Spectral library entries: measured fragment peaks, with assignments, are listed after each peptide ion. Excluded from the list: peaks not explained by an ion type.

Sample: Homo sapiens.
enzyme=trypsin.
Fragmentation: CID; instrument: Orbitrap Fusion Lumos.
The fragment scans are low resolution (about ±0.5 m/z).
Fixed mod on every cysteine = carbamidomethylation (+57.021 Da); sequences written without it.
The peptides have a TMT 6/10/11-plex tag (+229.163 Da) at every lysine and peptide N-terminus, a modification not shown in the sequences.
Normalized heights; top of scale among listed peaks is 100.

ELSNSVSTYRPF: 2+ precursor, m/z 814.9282
263.2	4	y2
331.3	6	a1
359.3	18	b1
402.3	4	y3-NH3
419.2	3	y3
472.3	12	b2
559.3	6	b3
582.3	5	y4
673.4	10	b4
683.9	100	b10++
732.6	11	b11++ or a5
760.5	15	b5
770.4	15	y6
806.2	48	precursor-H2O++
831.5	3	a6
841.6	6	b6-H2O
859.5	16	b6
869.5	8	y7
946.5	12	b7
956.5	7	y8
1029.6	10	b8-H2O
1047.6	9	b8
1070.5	11	y9
1157.6	25	y10
1192.7	5	b9-H2O
1210.7	7	b9
1270.7	28	y11
1349.7	13	b10-NH3
Estimated probability: 99%

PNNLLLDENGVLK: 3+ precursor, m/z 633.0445
376.3	49	y1
377.3	4	y1 iso1
489.4	92	y2
490.4	7	y2 iso1
505.5	3	b7++
588.4	5	y3
645.5	6	y4
655.5	55	b10++
668.4	4	b4
696.0	11	b11-H2O++
705.0	100	b11++
752.8	14	b12-H2O++
759.5	2	y5
761.5	47	b12++
781.5	8	b5
782.5	1	b5 iso1
894.6	13	b6
1009.7	4	b7
1138.6	2	b8
Estimated probability: 99%